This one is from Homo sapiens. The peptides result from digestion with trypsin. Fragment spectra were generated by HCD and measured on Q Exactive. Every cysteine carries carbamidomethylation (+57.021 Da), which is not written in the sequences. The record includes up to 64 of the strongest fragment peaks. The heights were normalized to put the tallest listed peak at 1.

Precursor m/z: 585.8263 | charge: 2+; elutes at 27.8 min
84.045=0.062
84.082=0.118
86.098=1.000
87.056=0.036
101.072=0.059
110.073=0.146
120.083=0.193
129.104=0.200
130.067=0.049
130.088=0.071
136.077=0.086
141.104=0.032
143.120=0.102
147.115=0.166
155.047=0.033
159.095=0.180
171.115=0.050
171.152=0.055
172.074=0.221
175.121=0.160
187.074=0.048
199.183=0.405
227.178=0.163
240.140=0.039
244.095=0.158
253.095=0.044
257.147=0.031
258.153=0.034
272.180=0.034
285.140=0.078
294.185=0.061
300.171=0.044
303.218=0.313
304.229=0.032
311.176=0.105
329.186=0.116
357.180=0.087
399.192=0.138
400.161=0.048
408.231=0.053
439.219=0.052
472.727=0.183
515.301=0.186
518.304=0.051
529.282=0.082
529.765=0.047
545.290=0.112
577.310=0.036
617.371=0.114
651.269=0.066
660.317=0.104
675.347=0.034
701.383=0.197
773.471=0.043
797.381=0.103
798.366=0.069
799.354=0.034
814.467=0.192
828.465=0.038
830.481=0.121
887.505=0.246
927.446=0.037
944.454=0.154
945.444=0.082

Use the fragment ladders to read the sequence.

Converting the precursor at m/z 585.8263 (2+) to neutral mass gives 1169.638 Da.

With water plus a proton (19.018) as the starting point, the y ladder from the C-terminus reads:
y1 175.121: +156.103 = R
y2 303.218: +128.097 = K
y4 515.301: +212.083 = a gap that may be D + P (this step gives no order)
y5 701.383: +186.082 = W
y6 814.467: +113.084 = L/I
Intact peptide (MH+) less the final y ion: 356.18 = residues not identified by this step

b ions read from the N-terminal end; the starting point is a proton (1.007):
b ion 187.074: +186.067 = a gap that may be W, or A + D, or E + G (this step gives no order)
b ion 244.095: +57.021 = G
b ion 357.180: +113.085 = L/I

Putting the steps together: [186.067 Da]GLLW[212.083 Da]KR. This is not a full sequence. I and L are not distinguished.

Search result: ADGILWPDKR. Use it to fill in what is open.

AD accounts for the 186.067 gap (calc. 186.064).
PD accounts for the 212.083 gap (calc. 212.080).
The peptide's calculated mass is 1169.619 Da.

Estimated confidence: very high, 99%
Peak labels: 86.098 immonium L/I, 303.218 y2, 701.383 y5, 814.467 y6, 515.301 y4, 159.095 immonium W, 175.121 y1, 244.095 b3, 84.082 immonium K-NH3, 329.186 a4, 357.180 b4, 187.074 b2, 577.310 precursor-NH3++